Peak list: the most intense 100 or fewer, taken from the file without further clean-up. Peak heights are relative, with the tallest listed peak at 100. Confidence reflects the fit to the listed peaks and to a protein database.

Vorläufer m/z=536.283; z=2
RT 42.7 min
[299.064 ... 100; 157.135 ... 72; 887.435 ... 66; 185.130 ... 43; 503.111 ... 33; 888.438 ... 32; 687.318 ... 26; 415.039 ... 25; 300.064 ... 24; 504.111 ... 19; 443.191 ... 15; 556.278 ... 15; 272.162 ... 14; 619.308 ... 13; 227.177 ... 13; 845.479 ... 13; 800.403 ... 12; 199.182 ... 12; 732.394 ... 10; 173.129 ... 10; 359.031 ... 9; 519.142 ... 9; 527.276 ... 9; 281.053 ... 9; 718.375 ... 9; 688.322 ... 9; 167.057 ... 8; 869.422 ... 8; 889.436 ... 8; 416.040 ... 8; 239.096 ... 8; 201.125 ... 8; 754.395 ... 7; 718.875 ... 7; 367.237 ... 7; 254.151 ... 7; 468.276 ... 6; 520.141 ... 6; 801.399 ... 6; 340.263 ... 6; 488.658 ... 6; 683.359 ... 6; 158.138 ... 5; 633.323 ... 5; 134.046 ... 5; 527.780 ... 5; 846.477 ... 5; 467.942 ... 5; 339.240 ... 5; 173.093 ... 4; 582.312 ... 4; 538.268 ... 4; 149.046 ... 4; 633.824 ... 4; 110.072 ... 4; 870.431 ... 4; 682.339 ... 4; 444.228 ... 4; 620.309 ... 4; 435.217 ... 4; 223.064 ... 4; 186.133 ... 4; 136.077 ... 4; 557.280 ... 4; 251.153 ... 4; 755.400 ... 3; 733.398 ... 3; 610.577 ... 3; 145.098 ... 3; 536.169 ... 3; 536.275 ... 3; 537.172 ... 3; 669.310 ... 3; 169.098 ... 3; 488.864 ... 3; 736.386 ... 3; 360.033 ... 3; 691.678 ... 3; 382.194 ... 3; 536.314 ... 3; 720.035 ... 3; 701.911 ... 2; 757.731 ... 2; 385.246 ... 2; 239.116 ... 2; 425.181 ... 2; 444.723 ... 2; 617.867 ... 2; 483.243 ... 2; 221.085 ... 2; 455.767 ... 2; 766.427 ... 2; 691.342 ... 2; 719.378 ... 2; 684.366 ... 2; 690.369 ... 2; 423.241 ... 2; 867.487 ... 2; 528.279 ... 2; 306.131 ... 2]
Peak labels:
imm H: 110.072
y1: 134.046
internal TA-CO: 145.098
a2: 157.135
a2 iso1: 158.138
internal TA: 173.093
internal LS-CO: 173.129
b2: 185.130
b2 iso1: 186.133
internal LS: 201.125
internal HT: 239.116
internal LH: 251.153
b3-H2O: 254.151
b3: 272.162
y3: 306.131
b4-H2O: 367.237
internal MLH: 382.194
b4: 385.246
internal LHTA: 423.241
y4-H2O: 425.181
y8-H2O^2+: 435.217
y4: 443.191
internal MLHT: 483.243
precursor-H2O^2+: 527.276
precursor-H2O^2+ iso1: 527.780
precursor-H2O^2+ iso2: 528.279
y5-H2O: 538.268
y5: 556.278
y5 iso1: 557.280
y6-H2O: 669.310
y6: 687.318
y6 iso1: 688.322
b7: 766.427
y7: 800.403
y7 iso1: 801.399
b8: 867.487
y8-H2O: 869.422
y8-H2O iso1: 870.431
y8: 887.435
y8 iso1: 888.438
y8 iso2: 889.436
Assignment: ALSLMLHTAD 99%
Modifications: none | Chemical formula: C46H78N12O15S | Calculated monoisotopic mass: 1070.5430 Da | Share of listed intensity explained: 48% | Cleavages seen: 8 of 9 | Protein: Dual specificity calcium/calmodulin-dependent 3',5'-cyclic nucleotide phosphodiesterase 1C (PDE1C, Q14123) | Residues: 367-376 | Organism: Homo sapiens | Precursor neutral mass: 1070.551 Da | Residues the ladder does not order: A1-L2

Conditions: The sample originates from Homo sapiens. How were the ions fragmented? By HCD.